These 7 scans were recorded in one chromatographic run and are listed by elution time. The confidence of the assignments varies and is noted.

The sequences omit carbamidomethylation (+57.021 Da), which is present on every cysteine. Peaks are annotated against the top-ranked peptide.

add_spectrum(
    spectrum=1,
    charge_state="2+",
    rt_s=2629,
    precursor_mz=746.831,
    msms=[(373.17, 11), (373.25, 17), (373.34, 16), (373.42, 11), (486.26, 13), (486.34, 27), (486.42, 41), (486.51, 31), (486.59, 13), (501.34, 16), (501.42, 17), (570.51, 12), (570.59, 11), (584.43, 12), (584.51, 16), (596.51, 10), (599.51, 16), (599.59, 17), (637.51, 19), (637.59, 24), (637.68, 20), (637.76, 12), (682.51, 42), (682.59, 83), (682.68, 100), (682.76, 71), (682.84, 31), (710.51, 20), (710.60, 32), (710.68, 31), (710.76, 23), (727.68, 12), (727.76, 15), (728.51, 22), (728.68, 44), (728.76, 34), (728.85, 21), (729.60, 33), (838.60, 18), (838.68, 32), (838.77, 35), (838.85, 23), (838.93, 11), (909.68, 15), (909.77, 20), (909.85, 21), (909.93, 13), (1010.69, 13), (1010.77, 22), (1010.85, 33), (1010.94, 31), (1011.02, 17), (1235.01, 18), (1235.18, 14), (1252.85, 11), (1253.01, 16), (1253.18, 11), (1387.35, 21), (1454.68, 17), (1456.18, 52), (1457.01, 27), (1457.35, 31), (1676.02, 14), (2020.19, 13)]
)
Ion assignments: 596.51 (y5), 710.60 (y6 +N), 838.77 (y7 +Q), 909.85 (y8 +A), 1010.85 (y9 +T), 570.51 (y10++ +E), 1253.01 (y11 +L), 584.51 (b5), 1235.01 (y11-H2O), 682.68 (y12-H2O++), 637.59 (b6-H2O)
Match: [Gln->pyro-Glu]-QELETAQNDGNYK
Conf.: very likely, 90%

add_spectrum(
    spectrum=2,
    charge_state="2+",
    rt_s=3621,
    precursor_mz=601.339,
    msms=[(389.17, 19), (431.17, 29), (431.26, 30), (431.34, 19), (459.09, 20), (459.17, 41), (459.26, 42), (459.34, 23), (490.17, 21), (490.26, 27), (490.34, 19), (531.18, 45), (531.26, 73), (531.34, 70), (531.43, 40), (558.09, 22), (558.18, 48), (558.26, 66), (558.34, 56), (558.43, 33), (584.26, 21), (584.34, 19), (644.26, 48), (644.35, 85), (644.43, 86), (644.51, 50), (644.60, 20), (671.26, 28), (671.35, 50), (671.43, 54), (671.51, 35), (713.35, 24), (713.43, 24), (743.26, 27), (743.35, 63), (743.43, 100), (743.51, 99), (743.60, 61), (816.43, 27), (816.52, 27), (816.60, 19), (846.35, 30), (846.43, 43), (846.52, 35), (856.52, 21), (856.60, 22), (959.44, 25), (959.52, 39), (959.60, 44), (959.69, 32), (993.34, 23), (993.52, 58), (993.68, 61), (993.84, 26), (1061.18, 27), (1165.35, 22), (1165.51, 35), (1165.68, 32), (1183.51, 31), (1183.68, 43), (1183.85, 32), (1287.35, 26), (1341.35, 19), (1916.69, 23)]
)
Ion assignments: 531.26 (y5), 644.43 (y6 +I), 743.43 (y7 +V), 856.60 (y8 +I), 993.68 (y9 +H), 459.26 (b4), 558.26 (b5 +V), 671.43 (b6 +I), 431.26 (a4)
Match: [Gln->pyro-Glu]-QPHIVIGTPTR
Conf.: very likely, 90%

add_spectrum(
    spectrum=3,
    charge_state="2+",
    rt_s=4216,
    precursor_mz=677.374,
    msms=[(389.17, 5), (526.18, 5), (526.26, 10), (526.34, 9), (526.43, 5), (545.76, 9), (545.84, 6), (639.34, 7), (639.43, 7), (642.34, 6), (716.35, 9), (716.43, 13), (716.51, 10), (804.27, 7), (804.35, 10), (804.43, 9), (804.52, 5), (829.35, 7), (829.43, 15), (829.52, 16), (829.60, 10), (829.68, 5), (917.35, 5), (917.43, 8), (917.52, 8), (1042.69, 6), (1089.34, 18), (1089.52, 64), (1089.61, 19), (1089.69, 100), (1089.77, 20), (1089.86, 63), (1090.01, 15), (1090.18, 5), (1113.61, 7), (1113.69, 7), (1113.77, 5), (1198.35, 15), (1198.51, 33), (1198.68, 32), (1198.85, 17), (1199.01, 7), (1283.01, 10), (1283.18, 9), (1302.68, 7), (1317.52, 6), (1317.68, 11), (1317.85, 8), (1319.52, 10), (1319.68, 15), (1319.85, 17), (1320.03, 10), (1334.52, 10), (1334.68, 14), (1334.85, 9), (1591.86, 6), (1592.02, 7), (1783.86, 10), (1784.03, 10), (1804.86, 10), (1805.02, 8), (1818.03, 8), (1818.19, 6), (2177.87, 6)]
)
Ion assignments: 389.17 (y3 +NQK), 716.43 (y6 +IIT), 829.52 (y7 +I), 1089.69 (y9 +PY), 545.76 (y9++)
Match: TYPYIIITNQK
Conf.: very likely, 90%

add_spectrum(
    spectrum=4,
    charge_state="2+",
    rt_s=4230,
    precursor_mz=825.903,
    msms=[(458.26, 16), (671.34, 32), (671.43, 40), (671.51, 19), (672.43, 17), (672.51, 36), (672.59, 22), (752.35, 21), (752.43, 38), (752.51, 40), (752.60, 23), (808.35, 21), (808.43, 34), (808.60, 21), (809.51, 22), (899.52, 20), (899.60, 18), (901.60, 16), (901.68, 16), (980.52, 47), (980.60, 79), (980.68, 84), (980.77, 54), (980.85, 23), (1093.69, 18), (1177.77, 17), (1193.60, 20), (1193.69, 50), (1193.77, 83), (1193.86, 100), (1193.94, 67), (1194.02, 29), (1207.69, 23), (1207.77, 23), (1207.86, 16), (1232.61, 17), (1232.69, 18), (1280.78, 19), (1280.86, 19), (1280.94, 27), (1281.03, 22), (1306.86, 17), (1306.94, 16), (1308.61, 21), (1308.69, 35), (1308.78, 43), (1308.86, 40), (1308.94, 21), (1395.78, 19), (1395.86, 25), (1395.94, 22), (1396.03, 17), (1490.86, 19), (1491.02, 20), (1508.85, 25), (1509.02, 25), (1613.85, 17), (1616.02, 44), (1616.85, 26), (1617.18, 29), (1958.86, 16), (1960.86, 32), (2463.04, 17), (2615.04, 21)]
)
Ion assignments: 752.51 (y6), 980.68 (y8 +DI), 1093.69 (y9 +I), 1207.77 (y10 +N), 1308.78 (y11 +T), 671.43 (b6), 899.52 (b8 +DI)
Match: DQVTNIDINFTNEK
Conf.: very likely, 90%

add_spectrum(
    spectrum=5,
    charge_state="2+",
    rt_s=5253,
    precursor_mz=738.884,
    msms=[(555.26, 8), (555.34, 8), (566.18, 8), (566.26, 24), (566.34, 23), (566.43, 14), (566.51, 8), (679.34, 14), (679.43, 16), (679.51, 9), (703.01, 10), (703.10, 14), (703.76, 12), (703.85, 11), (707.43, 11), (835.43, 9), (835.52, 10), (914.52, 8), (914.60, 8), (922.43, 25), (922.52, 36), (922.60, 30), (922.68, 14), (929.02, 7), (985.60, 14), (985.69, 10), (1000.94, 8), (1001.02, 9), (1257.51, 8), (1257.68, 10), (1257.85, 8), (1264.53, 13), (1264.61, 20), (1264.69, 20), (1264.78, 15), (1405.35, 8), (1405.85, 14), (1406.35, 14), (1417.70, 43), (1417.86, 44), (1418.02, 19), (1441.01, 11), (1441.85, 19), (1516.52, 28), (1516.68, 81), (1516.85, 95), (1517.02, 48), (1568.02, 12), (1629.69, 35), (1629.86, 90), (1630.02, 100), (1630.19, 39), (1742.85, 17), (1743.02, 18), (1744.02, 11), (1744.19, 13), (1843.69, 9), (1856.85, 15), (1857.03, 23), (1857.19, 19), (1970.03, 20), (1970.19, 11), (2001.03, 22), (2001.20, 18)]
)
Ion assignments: 922.52 (y8), 1264.61 (y11 +DNI), 555.34 (b5), 566.51 (y10-H2O++)
Match: IVDNIDDLDLGFK
Conf.: toss-up, 60%

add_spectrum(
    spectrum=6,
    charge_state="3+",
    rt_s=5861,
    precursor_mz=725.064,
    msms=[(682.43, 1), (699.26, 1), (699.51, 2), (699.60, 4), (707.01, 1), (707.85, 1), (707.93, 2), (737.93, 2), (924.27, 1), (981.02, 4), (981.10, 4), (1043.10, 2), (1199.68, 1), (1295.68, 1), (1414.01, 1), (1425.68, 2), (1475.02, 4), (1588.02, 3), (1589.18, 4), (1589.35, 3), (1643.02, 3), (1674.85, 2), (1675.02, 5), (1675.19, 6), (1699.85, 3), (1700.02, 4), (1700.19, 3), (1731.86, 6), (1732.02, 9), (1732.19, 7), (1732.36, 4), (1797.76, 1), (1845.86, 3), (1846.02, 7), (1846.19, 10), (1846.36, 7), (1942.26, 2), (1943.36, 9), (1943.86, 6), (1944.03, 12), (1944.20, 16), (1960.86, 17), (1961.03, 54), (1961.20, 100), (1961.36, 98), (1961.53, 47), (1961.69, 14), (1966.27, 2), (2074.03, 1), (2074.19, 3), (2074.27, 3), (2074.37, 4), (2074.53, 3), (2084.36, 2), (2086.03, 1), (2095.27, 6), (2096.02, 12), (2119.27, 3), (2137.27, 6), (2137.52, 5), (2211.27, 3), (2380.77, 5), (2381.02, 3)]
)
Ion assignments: 1475.02 (y12), 1588.02 (y13 +L), 1675.19 (y14 +S), 1732.02 (y15 +G), 1846.19 (y16 +N), 1961.20 (y17 +D), 981.10 (y17++), 2074.37 (y18 +I), 699.60 (b7), 1943.36 (y17-H2O), 1944.20 (y17-NH3)
Match: VIDNGSLYLDLLEKPENLK
Conf.: very likely, 90%

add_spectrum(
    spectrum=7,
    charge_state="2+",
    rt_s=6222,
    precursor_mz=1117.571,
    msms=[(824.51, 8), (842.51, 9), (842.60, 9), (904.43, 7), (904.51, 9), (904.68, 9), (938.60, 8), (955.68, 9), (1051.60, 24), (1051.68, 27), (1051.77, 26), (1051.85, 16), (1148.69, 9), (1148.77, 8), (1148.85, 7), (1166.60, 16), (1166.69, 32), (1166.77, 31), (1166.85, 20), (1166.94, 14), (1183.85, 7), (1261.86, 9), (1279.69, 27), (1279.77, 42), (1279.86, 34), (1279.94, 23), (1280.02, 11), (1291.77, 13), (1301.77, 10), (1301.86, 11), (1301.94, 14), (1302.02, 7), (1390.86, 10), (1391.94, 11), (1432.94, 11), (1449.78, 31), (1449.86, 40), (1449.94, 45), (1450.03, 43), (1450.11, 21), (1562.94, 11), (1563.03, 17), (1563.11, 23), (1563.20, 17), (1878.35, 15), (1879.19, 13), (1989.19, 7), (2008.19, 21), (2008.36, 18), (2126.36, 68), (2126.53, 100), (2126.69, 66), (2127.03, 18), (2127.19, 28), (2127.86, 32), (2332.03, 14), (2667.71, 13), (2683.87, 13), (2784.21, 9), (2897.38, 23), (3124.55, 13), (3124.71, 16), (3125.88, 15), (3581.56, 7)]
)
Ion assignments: 904.51 (y7), 1051.68 (y8 +F), 1166.69 (y9 +D), 1279.77 (y10 +L), 1449.94 (y12 +GL), 1563.11 (y13 +L), 2008.19 (y17), 842.60 (b8), 955.68 (b9 +L), 1183.85 (b11 +LD), 1148.69 (y9-H2O), 1261.86 (y10-H2O), 1432.94 (y12-NH3), 824.51 (b8-H2O), 938.60 (b9-NH3)
Match: ILESNDLGLLDFTYEINHK
Conf.: very likely, 90%

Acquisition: The study covers Mycoplasmoides genitalium G37 and Mycoplasma mycoides subsp. capri str. GM12. Conditions of this sample: strain: JCVI-Syn3A; material: membrane-enriched cell fraction; genotype: synthetic minimal genome; medium: SP4 medium with 3 mg/mL maltose; time: stationary phase; extract: trypsin/Lys-C digest, C18 cleanup. The protein sample was treated with trypsin for digestion. Acquisition instrument: LTQ Orbitrap Velos Pro. The fragment scans are low resolution (about ±0.5 m/z).